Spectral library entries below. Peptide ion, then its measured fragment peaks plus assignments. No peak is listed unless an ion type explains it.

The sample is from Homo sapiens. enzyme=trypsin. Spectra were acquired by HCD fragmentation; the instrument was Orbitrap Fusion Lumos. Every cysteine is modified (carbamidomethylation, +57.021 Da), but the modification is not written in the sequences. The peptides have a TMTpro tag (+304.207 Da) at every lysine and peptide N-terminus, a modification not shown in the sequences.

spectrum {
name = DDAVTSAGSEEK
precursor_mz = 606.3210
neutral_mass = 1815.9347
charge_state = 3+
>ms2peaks
mass=159.076 abundance=3 annotation=int. SA
mass=171.076 abundance=15 annotation=int. TS-18
mass=189.087 abundance=9 annotation=int. TS
mass=198.087 abundance=3 annotation=int. SAG-18
mass=199.071 abundance=5 annotation=int. SE-18
mass=216.098 abundance=5 annotation=int. SAG
mass=217.082 abundance=7 annotation=int. SE
mass=281.680 abundance=5 annotation=y2-18^2
mass=305.215 abundance=7 annotation=cleaved tag
mass=346.201 abundance=3 annotation=y3-18^2
mass=389.718 abundance=3 annotation=y4-18^2
mass=418.228 abundance=6 annotation=y5-18^2
mass=420.242 abundance=7 annotation=b1
mass=451.321 abundance=79 annotation=y1
mass=535.269 abundance=39 annotation=b2
mass=562.352 abundance=14 annotation=y2-18
mass=578.311 abundance=5 annotation=a3
mass=580.363 abundance=81 annotation=y2
mass=677.379 abundance=14 annotation=a4
mass=691.395 abundance=10 annotation=y3-18
mass=705.374 abundance=100 annotation=b4
mass=709.406 abundance=29 annotation=y3
mass=778.427 abundance=6 annotation=y4-18
mass=788.411 abundance=25 annotation=b5-18
mass=796.438 abundance=22 annotation=y4
mass=806.422 abundance=25 annotation=b5
mass=835.448 abundance=13 annotation=y5-18
mass=853.459 abundance=50 annotation=y5
mass=875.443 abundance=27 annotation=b6-18
mass=893.454 abundance=12 annotation=b6
mass=906.485 abundance=4 annotation=y6-18
mass=924.495 abundance=8 annotation=y6
mass=946.480 abundance=7 annotation=b7-18
mass=964.490 abundance=7 annotation=b7
mass=993.518 abundance=3 annotation=y7-18
mass=1011.527 abundance=6 annotation=y7
mass=1021.512 abundance=9 annotation=b8
mass=1090.533 abundance=3 annotation=b9-18
}
Chance of being right: 0.99

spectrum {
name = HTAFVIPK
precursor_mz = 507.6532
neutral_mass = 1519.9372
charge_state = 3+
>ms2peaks
mass=120.081 abundance=13 annotation=F immonium
mass=221.640 abundance=4 annotation=b1^2
mass=263.159 abundance=24 annotation=b2-18^2
mass=272.164 abundance=22 annotation=b2^2
mass=274.690 abundance=29 annotation=y2^2
mass=298.677 abundance=38 annotation=b3-18^2
mass=305.214 abundance=5 annotation=cleaved tag
mass=307.682 abundance=53 annotation=b3^2
mass=372.211 abundance=4 annotation=b4-18^2
mass=381.216 abundance=59 annotation=b4^2
mass=430.751 abundance=7 annotation=b5^2
mass=442.273 abundance=12 annotation=b1
mass=451.320 abundance=26 annotation=y1
mass=543.321 abundance=6 annotation=b2
mass=548.372 abundance=100 annotation=y2
mass=596.346 abundance=3 annotation=b3-18
mass=614.358 abundance=25 annotation=b3
mass=661.456 abundance=7 annotation=y3
mass=733.431 abundance=6 annotation=a4
mass=761.426 abundance=24 annotation=b4
mass=832.499 abundance=4 annotation=a5
mass=860.494 abundance=13 annotation=b5
}
Chance of being right: 0.99